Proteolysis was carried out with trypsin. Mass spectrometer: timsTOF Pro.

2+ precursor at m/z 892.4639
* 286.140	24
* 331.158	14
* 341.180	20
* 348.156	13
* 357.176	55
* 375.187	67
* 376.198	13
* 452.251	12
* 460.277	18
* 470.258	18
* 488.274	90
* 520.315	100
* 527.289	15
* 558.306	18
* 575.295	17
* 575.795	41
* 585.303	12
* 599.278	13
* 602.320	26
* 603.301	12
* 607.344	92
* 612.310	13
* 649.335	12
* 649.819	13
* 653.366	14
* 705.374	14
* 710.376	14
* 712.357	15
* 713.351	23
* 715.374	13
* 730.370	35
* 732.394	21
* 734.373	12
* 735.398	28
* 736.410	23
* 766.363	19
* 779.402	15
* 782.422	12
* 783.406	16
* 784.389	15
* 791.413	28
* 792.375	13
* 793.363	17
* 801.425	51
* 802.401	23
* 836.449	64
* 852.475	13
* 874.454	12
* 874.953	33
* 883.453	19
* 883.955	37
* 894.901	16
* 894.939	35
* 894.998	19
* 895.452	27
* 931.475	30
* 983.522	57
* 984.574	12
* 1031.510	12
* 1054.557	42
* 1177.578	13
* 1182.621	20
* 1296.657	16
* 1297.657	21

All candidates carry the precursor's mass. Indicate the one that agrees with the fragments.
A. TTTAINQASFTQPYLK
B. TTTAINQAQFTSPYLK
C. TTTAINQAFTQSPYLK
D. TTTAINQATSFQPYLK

Answer: C (TTTAINQAFTQSPYLK). The matched b and y ions number 12 for A, 14 for B, 16 for C and 12 for D.

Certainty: 99%
Fragment ions: y4 (520.315) | y5 (607.344) | b5 (488.274) | b4 (375.187) | y7 (836.449) | y8 (983.522) | b4-H2O (357.176) | b8 (801.425) | y9 (1054.557) | precursor-NH3²⁺ (883.955) | b7 (730.370) | y14²⁺ (791.413) | y6 (735.398) | b6 (602.320) | b3-H2O (286.140) | b7-NH3 (713.351) | y11 M+1 (1297.657) | y13-NH3²⁺ (732.394) | y10 (1182.621) | precursor-H2O²⁺ (883.453) | a5 (460.277) | b5-H2O (470.258) | y11 (1296.657) | b8-H2O (783.406) | b8-NH3 (784.389) | b7-H2O (712.357) | y12²⁺ (705.374) | internal SPY (348.156) | b11 (1177.578) | y14-H2O²⁺ (782.422) | b10-H2O (1031.510)